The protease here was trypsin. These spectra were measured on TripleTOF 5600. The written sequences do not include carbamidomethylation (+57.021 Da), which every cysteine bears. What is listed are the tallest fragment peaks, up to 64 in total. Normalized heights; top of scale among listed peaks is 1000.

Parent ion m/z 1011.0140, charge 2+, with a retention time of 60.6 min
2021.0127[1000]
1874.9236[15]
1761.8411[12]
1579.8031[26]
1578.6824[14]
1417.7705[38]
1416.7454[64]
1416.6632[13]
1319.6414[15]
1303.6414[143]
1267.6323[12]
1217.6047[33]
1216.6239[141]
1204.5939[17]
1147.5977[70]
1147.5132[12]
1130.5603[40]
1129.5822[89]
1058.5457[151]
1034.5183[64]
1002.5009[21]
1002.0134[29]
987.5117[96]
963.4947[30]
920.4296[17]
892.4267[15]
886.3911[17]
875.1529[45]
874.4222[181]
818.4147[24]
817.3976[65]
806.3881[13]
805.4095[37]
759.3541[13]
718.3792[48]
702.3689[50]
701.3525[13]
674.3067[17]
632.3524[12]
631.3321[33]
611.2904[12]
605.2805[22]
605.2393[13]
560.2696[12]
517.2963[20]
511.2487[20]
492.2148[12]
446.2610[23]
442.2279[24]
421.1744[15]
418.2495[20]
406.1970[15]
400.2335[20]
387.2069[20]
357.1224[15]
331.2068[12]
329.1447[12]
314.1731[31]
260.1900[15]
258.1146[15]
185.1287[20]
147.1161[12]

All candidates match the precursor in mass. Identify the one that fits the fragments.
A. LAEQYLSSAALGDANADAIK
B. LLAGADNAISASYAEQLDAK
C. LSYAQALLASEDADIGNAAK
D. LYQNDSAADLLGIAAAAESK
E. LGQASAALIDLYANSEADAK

Candidate A. Count the b and y ions that match: 25 for A, 2 for B, 3 for C, 2 for D and 1 for E.

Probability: 0.99
Labelled peaks:
- y4, 446.2610
- y5, 517.2963
- y6, 631.3321
- y7, 702.3689
- y8, 817.3976
- y9, 874.4222
- y10, 987.5117
- y11, 1058.5457
- y12, 1129.5822
- y13, 1216.6239
- y14, 1303.6414
- y15, 1416.7454
- y16, 1579.8031
- b2, 185.1287
- b3, 314.1731
- b4, 442.2279
- b6, 718.3792
- b7, 805.4095
- b8, 892.4267
- b9, 963.4947
- b10, 1034.5183
- b11, 1147.5977
- b13, 1319.6414
- b18, 1761.8411
- b19, 1874.9236
- b6-NH3, 701.3525
- b11-NH3, 1130.5603
- parent-H2O²⁺, 1002.0134
- parent-NH3²⁺, 1002.5009
- parent, 2021.0127
- internal AEQ, 329.1447
- internal EQY, 421.1744